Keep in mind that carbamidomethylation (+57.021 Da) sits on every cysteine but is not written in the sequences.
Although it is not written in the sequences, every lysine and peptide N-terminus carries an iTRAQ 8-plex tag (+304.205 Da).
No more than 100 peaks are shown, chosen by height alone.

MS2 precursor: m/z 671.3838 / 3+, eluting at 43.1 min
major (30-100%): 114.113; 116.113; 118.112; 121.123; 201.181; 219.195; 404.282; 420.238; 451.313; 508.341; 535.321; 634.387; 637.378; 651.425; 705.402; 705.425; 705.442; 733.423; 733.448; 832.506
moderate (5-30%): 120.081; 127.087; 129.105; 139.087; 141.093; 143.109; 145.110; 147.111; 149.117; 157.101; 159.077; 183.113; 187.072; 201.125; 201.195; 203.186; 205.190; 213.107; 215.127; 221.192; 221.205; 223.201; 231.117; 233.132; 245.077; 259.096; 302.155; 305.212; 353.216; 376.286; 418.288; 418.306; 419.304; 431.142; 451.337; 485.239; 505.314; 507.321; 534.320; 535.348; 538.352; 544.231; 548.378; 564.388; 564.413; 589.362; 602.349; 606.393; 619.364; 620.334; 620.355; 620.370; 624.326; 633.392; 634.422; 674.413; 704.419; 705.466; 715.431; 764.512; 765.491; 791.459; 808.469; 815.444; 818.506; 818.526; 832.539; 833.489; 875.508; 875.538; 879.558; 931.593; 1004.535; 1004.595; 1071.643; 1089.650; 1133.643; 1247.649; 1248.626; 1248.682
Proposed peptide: VMVALGEEDLSIK
Probability correct: 99%
Theoretical neutral mass: 2011.1485 Da | Mass error: -9.4 ppm | Share of listed intensity explained: 38% | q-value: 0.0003 | Protein's organism: Felis catus | Order taken from the database: none
Fragment annotation: [(451.313, "y1"), (564.413, "y2"), (651.425, "y3"), (764.512, "y4"), (879.558, "y5"), (404.282, "b1"), (535.321, "b2"), (634.387, "b3"), (705.425, "b4"), (818.506, "b5"), (875.538, "b6"), (1004.595, "b7"), (1248.626, "b9"), (376.286, "a1"), (507.321, "a2"), (606.393, "a3"), (302.155, "int(MVA)"), (431.142, "int(GEED)"), (305.212, "cleaved tag"), (114.113, "reporter"), (116.113, "reporter"), (118.112, "reporter")]

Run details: Sample species: Felis catus. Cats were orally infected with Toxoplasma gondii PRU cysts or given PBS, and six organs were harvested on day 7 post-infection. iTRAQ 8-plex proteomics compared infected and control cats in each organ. Experimental condition: time: 7 days post-infection. The digest was prepared with trypsin. The spectra were recorded on TripleTOF 5600.